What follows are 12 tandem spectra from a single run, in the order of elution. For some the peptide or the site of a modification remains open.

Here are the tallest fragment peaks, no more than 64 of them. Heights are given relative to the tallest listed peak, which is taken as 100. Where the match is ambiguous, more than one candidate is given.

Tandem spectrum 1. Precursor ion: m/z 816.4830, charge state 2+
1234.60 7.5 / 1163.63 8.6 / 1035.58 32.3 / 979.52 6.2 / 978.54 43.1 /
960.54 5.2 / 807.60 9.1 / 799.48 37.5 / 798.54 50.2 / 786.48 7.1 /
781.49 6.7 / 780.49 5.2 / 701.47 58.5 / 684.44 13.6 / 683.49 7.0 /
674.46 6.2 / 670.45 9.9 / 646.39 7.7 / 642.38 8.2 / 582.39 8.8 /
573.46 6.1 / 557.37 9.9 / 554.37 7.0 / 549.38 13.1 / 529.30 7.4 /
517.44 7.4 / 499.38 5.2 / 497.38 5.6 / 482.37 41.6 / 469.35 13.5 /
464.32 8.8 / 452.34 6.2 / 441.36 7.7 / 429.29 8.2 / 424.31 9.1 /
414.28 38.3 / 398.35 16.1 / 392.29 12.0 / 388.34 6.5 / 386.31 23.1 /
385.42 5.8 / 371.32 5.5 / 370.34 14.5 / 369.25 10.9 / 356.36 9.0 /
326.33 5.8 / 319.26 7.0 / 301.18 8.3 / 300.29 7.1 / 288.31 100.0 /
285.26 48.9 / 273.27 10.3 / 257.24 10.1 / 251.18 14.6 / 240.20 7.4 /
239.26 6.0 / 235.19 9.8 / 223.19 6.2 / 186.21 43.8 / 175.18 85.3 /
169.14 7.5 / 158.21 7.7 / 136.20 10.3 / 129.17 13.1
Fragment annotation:
385.42 → y3 +HTK
482.37 → y4 +P
978.54 → y9
1163.63 → y10 +K[Carbamidomethyl]
582.39 → y10++
674.46 → y12++ +LA
186.21 → b2 +GQ
285.26 → b3 +V
398.35 → b4 +L
469.35 → b5 +A
129.17 → y1-H2O
464.32 → y4-H2O
573.46 → y10-H2O++
169.14 → b2-NH3
452.34 → b5-NH3
158.21 → a2
257.24 → a3
370.34 → a4
780.49 → a8
979.52 → y9 iso1
Call: GQVLAK[Carbamidomethyl]PGTIKPHTK 0.50 or GQVLAKPGTIK[Carbamidomethyl]PHTK 0.25 or something else 0.25
Too few site-determining ions to place the modification firmly.

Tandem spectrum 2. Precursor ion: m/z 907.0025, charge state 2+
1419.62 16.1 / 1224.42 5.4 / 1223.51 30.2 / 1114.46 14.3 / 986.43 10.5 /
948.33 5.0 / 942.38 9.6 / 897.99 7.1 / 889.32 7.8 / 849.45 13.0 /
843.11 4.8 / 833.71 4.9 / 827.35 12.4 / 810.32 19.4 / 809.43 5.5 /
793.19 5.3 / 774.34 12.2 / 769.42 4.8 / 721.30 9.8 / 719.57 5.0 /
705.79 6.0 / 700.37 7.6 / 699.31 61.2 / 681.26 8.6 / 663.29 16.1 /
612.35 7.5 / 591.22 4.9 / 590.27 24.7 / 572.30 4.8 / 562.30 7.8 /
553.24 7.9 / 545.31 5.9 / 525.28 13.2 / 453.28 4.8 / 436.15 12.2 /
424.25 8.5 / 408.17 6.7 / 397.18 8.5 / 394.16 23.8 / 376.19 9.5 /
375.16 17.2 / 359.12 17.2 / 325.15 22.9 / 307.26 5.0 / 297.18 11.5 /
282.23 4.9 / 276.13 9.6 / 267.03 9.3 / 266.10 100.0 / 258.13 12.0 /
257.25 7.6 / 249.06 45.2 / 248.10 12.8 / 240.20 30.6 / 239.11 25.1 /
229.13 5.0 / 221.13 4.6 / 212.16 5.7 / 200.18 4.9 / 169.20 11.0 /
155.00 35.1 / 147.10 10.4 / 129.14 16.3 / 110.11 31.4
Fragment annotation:
147.10 → y1 +K
276.13 → y2 +E
375.16 → y3 +V
545.31 → y5 +GI
699.31 → y7 +PG
827.35 → y8 +Q
942.38 → y9 +N[Deamidated]
1223.51 → y12 +PAL
612.35 → y12++
1419.62 → y14 +PV
774.34 → y15++ +K
266.10 → b2 +HQ
394.16 → b3 +K
590.27 → b5 +PV
436.15 → b8++ +PAL
986.43 → b9 +N[Deamidated]
1114.46 → b10 +Q
663.29 → b13++ +PGG
769.42 → b15++ +IV
258.13 → y2-H2O
681.26 → y7-H2O
809.43 → y8-H2O
810.32 → y8-NH3
248.10 → b2-H2O
249.06 → b2-NH3
572.30 → b5-H2O
562.30 → a5
897.99 → parent-H2O++
591.22 → b5 iso1
700.37 → y7 iso1
1224.42 → y12 iso1
Call: HQKPVPALN[Deamidated]QPGGIVEK 0.99

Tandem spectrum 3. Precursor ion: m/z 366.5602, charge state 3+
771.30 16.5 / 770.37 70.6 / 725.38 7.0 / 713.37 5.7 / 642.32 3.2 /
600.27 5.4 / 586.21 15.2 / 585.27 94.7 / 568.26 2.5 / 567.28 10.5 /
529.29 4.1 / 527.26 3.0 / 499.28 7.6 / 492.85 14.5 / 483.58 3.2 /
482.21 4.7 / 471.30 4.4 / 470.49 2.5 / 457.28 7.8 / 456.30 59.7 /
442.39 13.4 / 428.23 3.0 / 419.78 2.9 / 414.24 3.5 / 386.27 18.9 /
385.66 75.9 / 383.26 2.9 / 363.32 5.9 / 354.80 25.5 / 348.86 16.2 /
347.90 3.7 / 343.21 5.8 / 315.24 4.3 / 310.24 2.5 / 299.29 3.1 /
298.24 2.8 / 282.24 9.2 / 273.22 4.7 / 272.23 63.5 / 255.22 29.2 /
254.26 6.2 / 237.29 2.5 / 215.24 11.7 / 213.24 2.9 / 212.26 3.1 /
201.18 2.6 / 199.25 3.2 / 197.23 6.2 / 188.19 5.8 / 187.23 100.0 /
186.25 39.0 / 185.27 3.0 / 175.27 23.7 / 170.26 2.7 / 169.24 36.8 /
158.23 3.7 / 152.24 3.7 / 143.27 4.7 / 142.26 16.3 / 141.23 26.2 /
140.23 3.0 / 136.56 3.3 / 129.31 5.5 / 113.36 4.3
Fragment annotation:
175.27 → y1 +R
272.23 → y2 +P
456.30 → y4 +AI
585.27 → y5 +E
770.37 → y6 +K[Carbamidomethyl]
385.66 → y6++
442.39 → y7++ +I
492.85 → y8++ +T
215.24 → b2 +IT
642.32 → b5 +IK[Carbamidomethyl]E
713.37 → b6 +A
255.22 → y2-NH3
567.28 → y5-H2O
310.24 → b3-H2O
187.23 → a2
457.28 → y4 iso1
568.26 → y5-H2O iso1
586.21 → y5 iso1
771.30 → y6 iso1
Call: ITIK[Carbamidomethyl]EAIPR 0.75 or something else 0.25

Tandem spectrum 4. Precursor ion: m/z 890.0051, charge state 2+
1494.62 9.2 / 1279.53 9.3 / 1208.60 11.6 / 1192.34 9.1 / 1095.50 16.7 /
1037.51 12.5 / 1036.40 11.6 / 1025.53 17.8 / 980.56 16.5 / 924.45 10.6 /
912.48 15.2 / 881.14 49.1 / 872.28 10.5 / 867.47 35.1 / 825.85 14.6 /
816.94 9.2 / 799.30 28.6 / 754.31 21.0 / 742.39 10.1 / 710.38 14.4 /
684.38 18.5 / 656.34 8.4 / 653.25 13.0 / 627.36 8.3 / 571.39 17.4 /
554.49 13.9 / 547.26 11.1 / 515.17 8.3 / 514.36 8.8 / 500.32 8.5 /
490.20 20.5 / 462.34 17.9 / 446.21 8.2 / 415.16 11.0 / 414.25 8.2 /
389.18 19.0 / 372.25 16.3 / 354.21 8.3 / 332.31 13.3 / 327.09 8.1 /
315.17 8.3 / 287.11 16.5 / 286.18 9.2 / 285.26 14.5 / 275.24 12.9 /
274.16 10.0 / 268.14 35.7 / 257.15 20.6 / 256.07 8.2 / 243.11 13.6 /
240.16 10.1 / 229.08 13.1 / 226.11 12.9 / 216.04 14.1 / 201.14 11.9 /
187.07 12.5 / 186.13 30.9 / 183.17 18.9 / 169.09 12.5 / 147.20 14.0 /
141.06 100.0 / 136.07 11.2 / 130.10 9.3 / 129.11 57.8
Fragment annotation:
147.20 → y1 +K
275.24 → y2 +K
389.18 → y3 +N
490.20 → y4 +T
653.25 → y5 +Y
754.31 → y6 +T
867.47 → y7 +L
980.56 → y8 +I
1095.50 → y9 +D
1208.60 → y10 +L
1279.53 → y11 +A
1494.62 → y13 +SQ
285.26 → b2 +K[Carbamidomethyl]V
372.25 → b3 +S
500.32 → b4 +Q
571.39 → b5 +A
684.38 → b6 +L
799.30 → b7 +D
912.48 → b8 +I
1025.53 → b9 +L
129.11 → y1-H2O
268.14 → b2-NH3
354.21 → b3-H2O
656.34 → a6
257.15 → a2 or y2-H2O
881.14 → parent-H2O++
136.07 → immonium Y
Call: K[Carbamidomethyl]VSQALDILTYTNKK 0.70 or something else 0.30

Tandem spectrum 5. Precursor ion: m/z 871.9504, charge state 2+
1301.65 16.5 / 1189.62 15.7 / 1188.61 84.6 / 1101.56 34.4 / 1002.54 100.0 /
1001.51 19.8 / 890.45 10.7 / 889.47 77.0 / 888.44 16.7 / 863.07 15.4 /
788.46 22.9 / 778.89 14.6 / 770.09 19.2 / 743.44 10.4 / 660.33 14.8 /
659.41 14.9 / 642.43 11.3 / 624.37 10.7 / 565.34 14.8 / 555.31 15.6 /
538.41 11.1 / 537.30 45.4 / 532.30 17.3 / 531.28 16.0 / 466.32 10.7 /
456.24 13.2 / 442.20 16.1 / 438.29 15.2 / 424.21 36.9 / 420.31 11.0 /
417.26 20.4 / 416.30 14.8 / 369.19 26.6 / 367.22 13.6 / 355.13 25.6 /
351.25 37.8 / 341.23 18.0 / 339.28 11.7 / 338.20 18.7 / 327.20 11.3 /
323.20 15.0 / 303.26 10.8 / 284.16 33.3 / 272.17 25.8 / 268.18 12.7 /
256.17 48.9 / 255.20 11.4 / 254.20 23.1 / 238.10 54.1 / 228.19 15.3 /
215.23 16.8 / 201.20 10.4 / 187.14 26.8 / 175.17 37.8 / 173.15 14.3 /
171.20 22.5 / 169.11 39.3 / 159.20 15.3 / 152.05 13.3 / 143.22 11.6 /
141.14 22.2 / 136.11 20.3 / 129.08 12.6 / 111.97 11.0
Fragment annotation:
175.17 → y1 +R
303.26 → y2 +Q
416.30 → y3 +L
531.28 → y4 +D
660.33 → y5 +Q[Deamidated]
788.46 → y6 +Q
889.47 → y7 +T
1002.54 → y8 +I
1101.56 → y9 +V
1188.61 → y10 +S
1301.65 → y11 +I
778.89 → y14++ +PAS
187.14 → b2 +DA
284.16 → b3 +P
355.13 → b4 +A
442.20 → b5 +S
555.31 → b6 +I
642.43 → b7 +S
169.11 → b2-H2O
424.21 → b5-H2O
537.30 → b6-H2O
624.37 → b7-H2O
159.20 → a2
256.17 → a3
327.20 → a4
863.07 → parent-H2O++
538.41 → b6-H2O iso1
890.45 → y7 iso1
1189.62 → y10 iso1
Call: DAPASISVITQQ[Deamidated]DLQR 0.45 or DAPASISVITQ[Deamidated]QDLQR 0.40 or DAPASISVITQQDLQ[Deamidated]R 0.10
Too few site-determining ions to place the modification firmly.

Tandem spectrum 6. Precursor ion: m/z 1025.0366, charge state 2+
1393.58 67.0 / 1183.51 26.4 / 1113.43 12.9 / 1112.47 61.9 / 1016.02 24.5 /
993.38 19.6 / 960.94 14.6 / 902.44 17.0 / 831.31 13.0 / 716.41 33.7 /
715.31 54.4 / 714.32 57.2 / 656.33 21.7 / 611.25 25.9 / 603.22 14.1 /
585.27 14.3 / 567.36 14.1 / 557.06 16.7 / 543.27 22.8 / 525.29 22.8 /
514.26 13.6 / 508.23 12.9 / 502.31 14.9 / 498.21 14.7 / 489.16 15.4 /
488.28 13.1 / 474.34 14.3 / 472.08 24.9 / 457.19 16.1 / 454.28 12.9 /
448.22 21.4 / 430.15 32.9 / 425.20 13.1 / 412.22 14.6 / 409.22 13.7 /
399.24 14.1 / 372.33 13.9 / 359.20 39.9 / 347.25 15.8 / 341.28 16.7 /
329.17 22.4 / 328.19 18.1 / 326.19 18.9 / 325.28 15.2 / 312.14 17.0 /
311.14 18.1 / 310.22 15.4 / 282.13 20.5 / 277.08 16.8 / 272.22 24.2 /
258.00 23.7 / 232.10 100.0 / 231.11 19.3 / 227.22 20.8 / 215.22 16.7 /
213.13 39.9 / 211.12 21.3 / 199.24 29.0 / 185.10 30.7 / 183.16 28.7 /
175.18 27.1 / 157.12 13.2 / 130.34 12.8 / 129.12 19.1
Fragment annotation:
175.18 → y1 +R
232.10 → y2 +G
347.25 → y3 +N[Deamidated]
448.22 → y4 +T
611.25 → y5 +Y
902.44 → y7 +YQ
1112.47 → y9 +PI
1183.51 → y10 +A
1393.58 → y12 +PI
227.22 → b2 +IL
328.19 → b3 +T
457.19 → b4 +E
585.27 → b5 +Q
656.33 → b6 +A
157.12 → y1-H2O
329.17 → y3-H2O
430.15 → y4-H2O
310.22 → b3-H2O
567.36 → b5-H2O
199.24 → a2
1016.02 → parent-H2O++
1113.43 → y9 iso1
Call: ILTEQAPIAPIYQYTN[Deamidated]GR 0.99

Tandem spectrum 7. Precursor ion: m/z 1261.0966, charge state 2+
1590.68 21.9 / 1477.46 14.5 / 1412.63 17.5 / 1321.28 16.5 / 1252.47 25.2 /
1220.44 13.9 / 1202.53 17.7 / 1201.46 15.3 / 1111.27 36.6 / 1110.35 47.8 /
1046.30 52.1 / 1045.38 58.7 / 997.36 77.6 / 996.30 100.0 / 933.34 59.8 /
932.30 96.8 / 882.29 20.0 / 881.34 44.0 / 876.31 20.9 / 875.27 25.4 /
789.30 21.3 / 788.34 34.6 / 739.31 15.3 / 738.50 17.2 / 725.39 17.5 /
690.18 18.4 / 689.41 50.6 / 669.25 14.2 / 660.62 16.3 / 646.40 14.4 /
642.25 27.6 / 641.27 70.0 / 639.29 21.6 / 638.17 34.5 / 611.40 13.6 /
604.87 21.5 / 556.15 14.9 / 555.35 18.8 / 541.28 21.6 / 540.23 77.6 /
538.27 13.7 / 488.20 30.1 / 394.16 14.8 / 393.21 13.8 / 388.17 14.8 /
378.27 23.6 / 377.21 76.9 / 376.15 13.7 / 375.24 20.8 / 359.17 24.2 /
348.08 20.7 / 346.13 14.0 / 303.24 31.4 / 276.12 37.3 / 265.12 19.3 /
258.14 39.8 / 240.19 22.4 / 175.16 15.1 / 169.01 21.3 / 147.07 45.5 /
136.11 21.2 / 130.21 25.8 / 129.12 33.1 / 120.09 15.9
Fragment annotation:
147.07 → y1 +K
276.12 → y2 +E
377.21 → y3 +T
540.23 → y4 +Y
641.27 → y5 +T
788.34 → y6 +F
875.27 → y7 +S
932.30 → y8 +G
1045.38 → y9 +I
1201.46 → y11 +GV
346.13 → b2 +[Delta:H(2)C(2)]-YR
638.17 → b4 +YE
881.34 → b6 +QD
996.30 → b7 +D
1110.35 → b8 +N
689.41 → b11++ +PLG
129.12 → y1-H2O
258.14 → y2-H2O
359.17 → y3-H2O
120.09 → immonium F
136.11 → immonium Y
378.27 → y3 iso1
541.28 → y4 iso1
642.25 → y5 iso1
789.30 → y6 iso1
882.29 → b6 iso1
933.34 → y8 iso1
997.36 → b7 iso1
1111.27 → b8 iso1
Call: [Delta:H(2)C(2)]-YRYEQDDNPLGVIGSFTYTEK 0.70 or something else 0.30

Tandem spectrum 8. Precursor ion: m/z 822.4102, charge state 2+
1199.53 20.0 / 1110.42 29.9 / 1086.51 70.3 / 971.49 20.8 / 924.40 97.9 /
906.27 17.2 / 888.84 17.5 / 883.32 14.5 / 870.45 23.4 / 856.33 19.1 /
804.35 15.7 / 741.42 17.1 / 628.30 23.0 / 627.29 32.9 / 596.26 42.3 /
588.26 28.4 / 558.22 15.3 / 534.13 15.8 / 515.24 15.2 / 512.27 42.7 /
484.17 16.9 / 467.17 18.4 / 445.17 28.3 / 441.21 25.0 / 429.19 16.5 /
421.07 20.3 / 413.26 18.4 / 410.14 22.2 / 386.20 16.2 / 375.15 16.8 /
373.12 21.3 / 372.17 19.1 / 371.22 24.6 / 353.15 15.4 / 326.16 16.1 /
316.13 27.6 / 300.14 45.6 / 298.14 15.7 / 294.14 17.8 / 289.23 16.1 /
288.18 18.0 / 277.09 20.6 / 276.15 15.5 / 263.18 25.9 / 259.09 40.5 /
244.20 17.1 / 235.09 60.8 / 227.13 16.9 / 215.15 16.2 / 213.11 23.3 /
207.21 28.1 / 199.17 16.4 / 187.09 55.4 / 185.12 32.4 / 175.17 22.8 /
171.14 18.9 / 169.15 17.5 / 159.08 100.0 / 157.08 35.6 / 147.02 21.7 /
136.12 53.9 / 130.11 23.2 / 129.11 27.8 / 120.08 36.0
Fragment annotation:
147.02 → y1 +K
294.14 → y2 +F
441.21 → y3 +F
512.27 → y4 +A
627.29 → y5 +N[Deamidated]
924.40 → y8 +PSL
1110.42 → y9 +W
235.09 → b2 +YA
534.13 → b5 +LGE
129.11 → y1-H2O
276.15 → y2-H2O
277.09 → y2-NH3
207.21 → a2
120.08 → immonium F
159.08 → immonium W
Call: YALGEWPSLN[Deamidated]AFFK 0.99
Organism: Salmonella phage

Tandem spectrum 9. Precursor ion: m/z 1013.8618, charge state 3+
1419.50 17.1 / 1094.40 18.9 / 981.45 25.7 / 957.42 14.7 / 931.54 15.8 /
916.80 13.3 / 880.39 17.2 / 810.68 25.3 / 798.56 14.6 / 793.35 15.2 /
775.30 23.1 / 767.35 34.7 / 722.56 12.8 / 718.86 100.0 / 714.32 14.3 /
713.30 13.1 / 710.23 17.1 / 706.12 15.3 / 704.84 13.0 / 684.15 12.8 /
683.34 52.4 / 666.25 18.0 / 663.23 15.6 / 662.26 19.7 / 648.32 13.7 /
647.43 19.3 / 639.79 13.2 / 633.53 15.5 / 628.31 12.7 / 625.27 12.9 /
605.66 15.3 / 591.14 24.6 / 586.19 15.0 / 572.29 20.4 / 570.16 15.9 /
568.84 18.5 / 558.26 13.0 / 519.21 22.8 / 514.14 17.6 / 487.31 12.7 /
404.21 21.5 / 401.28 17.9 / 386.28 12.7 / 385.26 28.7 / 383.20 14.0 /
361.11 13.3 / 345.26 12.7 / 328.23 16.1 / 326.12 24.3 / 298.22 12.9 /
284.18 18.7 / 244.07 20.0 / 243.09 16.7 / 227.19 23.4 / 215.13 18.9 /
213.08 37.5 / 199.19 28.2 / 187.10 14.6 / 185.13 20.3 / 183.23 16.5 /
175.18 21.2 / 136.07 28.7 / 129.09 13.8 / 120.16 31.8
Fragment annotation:
404.21 → y4
519.21 → y5 +N[Deamidated]
666.25 → y6 +F
767.35 → y7 +T
880.39 → y8 +I
981.45 → y9 +T
227.19 → b2 +IL
957.42 → b8
1094.40 → b9 +H
591.14 → b10++ +S
683.34 → b12++ +IA
718.86 → b13++ +A
775.30 → b14++ +L
916.80 → b17++ +APD
129.09 → y1-H2O
199.19 → a2
120.16 → immonium F
136.07 → immonium Y
Call: ILYDDAEHHSIAALAPDLLTITFN[Deamidated]GLSK 0.98

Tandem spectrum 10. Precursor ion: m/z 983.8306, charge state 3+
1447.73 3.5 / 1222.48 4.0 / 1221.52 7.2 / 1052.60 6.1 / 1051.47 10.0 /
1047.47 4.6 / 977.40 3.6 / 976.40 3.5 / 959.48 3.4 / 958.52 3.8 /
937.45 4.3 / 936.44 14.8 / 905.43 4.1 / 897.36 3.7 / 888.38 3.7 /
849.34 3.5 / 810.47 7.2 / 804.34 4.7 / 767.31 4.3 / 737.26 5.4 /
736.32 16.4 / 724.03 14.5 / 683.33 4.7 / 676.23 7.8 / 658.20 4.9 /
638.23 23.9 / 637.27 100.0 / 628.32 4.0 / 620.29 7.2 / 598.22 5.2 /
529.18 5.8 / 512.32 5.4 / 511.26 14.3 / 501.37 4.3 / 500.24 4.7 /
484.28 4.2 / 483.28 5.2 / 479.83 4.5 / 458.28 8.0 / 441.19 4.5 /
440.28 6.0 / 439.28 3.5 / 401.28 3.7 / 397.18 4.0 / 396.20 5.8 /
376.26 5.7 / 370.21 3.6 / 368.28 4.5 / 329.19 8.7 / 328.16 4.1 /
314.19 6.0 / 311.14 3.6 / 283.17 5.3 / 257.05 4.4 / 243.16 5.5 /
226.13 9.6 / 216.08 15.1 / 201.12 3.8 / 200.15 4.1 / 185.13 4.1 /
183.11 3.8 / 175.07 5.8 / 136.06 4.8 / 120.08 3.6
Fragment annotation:
175.07 → y1 +R
637.27 → y4 +PFW[Dioxidation]
736.32 → y5 +V
849.34 → y6 +L
936.44 → y7 +S
1051.47 → y8 +D
1221.52 → y10 +GL
724.03 → y12++ +PQ
767.31 → y13++ +S
216.08 → b2 +SQ
329.19 → b3 +L
458.28 → b4 +E
529.18 → b5 +A
676.23 → b6 +F
804.34 → b7 +Q
905.43 → b8 +T
976.40 → b9 +A
1047.47 → b10 +A
620.29 → y4-NH3
311.14 → b3-H2O
511.26 → b5-H2O
658.20 → b6-H2O
120.08 → immonium F
512.32 → b5-H2O iso1
638.23 → y4 iso1
737.26 → y5 iso1
937.45 → y7 iso1
1052.60 → y8 iso1
1222.48 → y10 iso1
Call: SQLEAFQTAAQQISPQGLDSLVPFW[Dioxidation]R 0.90

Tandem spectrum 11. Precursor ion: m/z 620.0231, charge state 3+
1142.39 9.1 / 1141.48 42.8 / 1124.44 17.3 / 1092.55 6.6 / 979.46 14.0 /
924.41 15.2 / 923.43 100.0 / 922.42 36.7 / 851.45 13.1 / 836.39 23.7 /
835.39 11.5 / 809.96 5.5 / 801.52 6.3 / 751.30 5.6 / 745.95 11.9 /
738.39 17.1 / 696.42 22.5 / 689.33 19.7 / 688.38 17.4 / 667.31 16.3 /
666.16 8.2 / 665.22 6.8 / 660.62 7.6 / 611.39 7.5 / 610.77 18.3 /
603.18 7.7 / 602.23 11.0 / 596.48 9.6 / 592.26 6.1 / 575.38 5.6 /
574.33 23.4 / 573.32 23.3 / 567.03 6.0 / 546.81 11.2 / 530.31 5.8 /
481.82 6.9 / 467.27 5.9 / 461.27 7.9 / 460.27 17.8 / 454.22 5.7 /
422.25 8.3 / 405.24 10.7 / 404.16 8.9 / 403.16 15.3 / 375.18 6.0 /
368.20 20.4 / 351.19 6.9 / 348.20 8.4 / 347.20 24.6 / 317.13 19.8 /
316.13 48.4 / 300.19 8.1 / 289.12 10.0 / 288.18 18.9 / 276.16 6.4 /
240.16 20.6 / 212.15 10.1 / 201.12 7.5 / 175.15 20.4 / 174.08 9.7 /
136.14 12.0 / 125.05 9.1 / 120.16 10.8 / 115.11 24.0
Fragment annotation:
175.15 → y1 +R
530.31 → y4 +LLE
738.39 → y6 +AH
851.45 → y7 +L
979.46 → y8 +Q
1092.55 → y9 +L
546.81 → y9++
696.42 → y12++ +AEV
745.95 → y13++ +V
809.96 → y14++ +Q
240.16 → b2 +[Delta:H(2)C(2)]-VN
368.20 → b3 +Q
467.27 → b4 +V
351.19 → b3-NH3
212.15 → a2
596.48 → y10++ or b11++
667.31 → b6 or y5
Call: [Delta:H(2)C(2)]-VNQVAEVLQLAHLLER 0.85 or something else 0.15

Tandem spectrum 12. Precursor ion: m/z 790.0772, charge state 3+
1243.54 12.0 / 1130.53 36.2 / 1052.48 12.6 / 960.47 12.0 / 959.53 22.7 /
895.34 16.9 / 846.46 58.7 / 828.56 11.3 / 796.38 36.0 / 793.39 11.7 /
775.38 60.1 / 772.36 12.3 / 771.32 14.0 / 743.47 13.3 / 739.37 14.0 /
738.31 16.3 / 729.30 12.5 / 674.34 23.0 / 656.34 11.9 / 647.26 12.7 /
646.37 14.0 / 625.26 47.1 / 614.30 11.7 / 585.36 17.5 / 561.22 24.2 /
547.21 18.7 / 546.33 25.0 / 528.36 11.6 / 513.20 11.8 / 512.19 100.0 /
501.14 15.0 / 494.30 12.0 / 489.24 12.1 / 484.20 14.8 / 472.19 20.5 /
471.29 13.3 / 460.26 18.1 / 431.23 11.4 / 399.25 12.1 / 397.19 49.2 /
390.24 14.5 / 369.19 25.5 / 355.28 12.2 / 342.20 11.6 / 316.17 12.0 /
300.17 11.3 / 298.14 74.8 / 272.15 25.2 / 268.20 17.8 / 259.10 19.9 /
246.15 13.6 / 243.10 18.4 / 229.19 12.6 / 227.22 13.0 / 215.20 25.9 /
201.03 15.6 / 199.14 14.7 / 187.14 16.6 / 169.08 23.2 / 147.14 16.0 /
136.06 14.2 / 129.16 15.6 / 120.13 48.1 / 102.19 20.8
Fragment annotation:
147.14 → y1 +K
246.15 → y2 +V
460.26 → y4 +DV
561.22 → y5 +T
674.34 → y6 +L
775.38 → y7 +T
846.46 → y8 +A
959.53 → y9 +L
1130.53 → y11 +GN
169.08 → b2 +AN[Ammonia-loss]
298.14 → b3 +E
397.19 → b4 +V
512.19 → b5 +D
625.26 → b6 +L
738.31 → b7 +L
656.34 → y6-H2O
369.19 → a4
484.20 → a5
513.20 → b5 iso1
960.47 → y9 iso1
Call: AN[Ammonia-loss]EVDLLEEELGNLATLTDVVK 0.70 or something else 0.30

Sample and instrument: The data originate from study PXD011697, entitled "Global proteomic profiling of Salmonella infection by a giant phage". Organism: Salmonella phage SPN3US. Recorded for this sample: material: cells; medium: M9CA medium with glucose. Enzyme: trypsin. MS used: Orbitrap Fusion Lumos. The fragment scans are low resolution (about ±0.5 m/z).